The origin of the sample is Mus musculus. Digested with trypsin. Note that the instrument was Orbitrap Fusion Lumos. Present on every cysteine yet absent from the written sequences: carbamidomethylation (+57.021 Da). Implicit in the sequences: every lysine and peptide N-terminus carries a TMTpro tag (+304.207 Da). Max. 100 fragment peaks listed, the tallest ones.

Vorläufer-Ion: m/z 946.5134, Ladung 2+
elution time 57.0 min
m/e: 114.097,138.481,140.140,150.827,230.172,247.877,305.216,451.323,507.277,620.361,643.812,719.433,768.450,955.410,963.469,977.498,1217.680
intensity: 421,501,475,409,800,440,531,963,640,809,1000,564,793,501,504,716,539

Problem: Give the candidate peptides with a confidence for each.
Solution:
* SDLVEEFWMK (confidence 0.99)

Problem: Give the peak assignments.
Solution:
305.216	tag ion
451.323	y1+
507.277	b2+
620.361	b3+
719.433	b4+
768.450	y3+

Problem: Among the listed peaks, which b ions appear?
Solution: b2, b3 and b4.

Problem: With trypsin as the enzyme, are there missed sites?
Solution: None were missed.

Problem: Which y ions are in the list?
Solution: y1 and y3.